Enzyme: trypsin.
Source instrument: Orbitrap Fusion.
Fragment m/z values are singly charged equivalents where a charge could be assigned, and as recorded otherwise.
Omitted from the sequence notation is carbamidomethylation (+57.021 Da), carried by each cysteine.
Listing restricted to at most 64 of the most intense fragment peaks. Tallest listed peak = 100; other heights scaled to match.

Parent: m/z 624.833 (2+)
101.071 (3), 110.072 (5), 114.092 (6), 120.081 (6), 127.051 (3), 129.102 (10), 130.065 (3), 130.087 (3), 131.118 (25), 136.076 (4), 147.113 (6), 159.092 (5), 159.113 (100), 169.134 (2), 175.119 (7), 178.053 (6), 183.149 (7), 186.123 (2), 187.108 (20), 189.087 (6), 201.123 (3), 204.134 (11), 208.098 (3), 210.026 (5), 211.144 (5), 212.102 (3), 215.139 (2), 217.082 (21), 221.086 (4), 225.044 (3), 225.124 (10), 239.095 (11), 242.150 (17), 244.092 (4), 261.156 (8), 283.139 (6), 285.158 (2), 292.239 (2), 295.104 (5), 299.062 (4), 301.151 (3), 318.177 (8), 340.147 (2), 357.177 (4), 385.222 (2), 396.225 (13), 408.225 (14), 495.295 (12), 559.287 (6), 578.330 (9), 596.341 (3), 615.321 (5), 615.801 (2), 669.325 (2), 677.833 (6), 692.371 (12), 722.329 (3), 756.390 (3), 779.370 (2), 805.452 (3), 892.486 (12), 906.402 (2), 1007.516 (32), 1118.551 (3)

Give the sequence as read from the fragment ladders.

With a charge of 2+, the precursor at m/z 624.833 amounts to 1247.651 Da as a neutral molecule.

The y ions, taken from the C-terminus, build up from water plus a proton (19.018):
y1 147.113: +128.095 = K
y2 204.134: +57.021 = G
y3 261.156: +57.022 = G
y4 408.225: +147.069 = F
y6 578.330: +170.105 = a mass that would fit A + V, or G + L/I
y7 692.371: +114.041 = N
y8 805.452: +113.081 = L/I
y9 892.486: +87.034 = S
y10 1007.516: +115.030 = D
Difference between MH+ and the last y ion: 241.14 = a mass that would fit L/I + Q

The b-ion series, read from the N-terminus, with a start of 1.007 (one proton):
b2 242.150: +241.143 = a mass that would fit L/I + Q
b3 357.177: +115.027 = D

Combined: (241.143 Da)DSLN(170.105 Da)FGGK. These steps give only the mass of each gap. I and L are not distinguished.

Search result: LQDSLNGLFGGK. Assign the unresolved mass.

Gap 241.143 -> LQ (241.143)
Gap 170.105 -> GL (170.106)
Total: 1247.651 Da calculated, 1247.651 Da from the precursor.

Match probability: 99%
Identified fragments:
y1 147.113
y2 204.134
y3 261.156
y4 408.225
y6 578.330
y7 692.371
y8 805.452
y9 892.486
y10 1007.516
b2 242.150
b3 357.177
y1-H2O 129.102
y1-NH3 130.087
y2-H2O 186.123
y2-NH3 187.108
y11-NH3 1118.551
y11-H2O++ 559.287
b2-NH3 225.124
b3-NH3 340.147
LNG internal 285.158
immonium Q 101.071
immonium F 120.081